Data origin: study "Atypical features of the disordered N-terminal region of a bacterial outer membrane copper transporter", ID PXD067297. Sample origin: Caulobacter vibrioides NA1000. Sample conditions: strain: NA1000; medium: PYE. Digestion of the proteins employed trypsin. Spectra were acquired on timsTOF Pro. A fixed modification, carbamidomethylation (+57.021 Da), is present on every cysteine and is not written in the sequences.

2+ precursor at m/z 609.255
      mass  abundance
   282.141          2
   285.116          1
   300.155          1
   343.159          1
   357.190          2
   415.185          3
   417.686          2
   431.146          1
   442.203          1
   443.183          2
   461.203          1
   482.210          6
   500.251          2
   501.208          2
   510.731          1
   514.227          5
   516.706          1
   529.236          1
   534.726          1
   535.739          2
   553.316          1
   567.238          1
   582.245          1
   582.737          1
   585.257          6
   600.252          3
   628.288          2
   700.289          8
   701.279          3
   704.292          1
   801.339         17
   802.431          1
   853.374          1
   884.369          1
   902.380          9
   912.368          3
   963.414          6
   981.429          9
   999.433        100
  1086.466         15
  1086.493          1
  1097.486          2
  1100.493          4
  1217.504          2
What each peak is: {"y(2)": 285.116, "int PTT": 300.155, "y(4)": 443.183, "y(5)": 514.227, "y(11)-18^2+": 534.726, "b(11)^2+": 535.739, "y(6)": 585.257, "prec-18^2+": 600.252, "y(7)": 700.289, "b(7)": 704.292, "y(8)": 801.339, "y(9)-18": 884.369, "y(9)": 902.380, "y(10)-18": 981.429, "y(10)": 999.433, "y(11)": 1086.466, "prec": 1217.504}
Peptide: MSPTTDAAASHE
Confidence in the match: very strong, 99%
Calculated monoisotopic mass: 1216.5030 Da | Bond coverage: 10 of 11 | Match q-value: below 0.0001 | Protein match: TetR-family transcriptional regulator (CCNA_02161, A0A0H3C9Q1) | Observed mass: 1216.495 Da | Cleavage: one end was not made by the enzyme